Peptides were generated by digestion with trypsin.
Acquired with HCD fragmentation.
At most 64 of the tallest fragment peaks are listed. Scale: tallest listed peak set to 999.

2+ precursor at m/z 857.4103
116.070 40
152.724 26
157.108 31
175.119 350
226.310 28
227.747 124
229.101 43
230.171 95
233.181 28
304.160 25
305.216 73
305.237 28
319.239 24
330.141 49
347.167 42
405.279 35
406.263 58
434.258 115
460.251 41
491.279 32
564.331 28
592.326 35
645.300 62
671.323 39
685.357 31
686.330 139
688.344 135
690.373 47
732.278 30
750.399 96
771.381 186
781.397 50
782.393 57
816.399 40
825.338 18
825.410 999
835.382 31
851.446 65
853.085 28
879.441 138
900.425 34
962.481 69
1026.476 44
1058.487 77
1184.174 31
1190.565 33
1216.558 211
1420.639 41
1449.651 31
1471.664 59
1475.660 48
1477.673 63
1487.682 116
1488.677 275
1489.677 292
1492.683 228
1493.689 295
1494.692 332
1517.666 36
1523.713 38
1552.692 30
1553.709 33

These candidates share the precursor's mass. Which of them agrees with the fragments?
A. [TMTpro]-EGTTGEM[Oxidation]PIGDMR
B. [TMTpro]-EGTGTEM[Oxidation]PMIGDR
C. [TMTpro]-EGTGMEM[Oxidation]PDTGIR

Option B, [TMTpro]-EGTGTEM[Oxidation]PMIGDR. Number of matched b and y ions: 9 for A, 11 for B and 4 for C.

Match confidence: very strong, 99%
Matched peaks:
  175.12 y1
  347.17 y3
  460.25 y4
  688.34 y6
  835.38 y7
  434.26 b1
  491.28 b2
  592.33 b3
  750.40 b5
  879.44 b6
  1026.48 b7
  157.11 y1-H2O
  330.14 y3-NH3
  671.32 y6-NH3
  771.38 y7-CH4SO
  900.43 y8-CH4SO
  1058.49 y10-CH4SO
  1216.56 y12-CH4SO
  962.48 b7-CH4SO
  1190.57 b9-CH4SO
  406.26 a1
  564.33 a3
  851.45 a6
  825.41 p-CH4SO++
  305.22 cleaved tag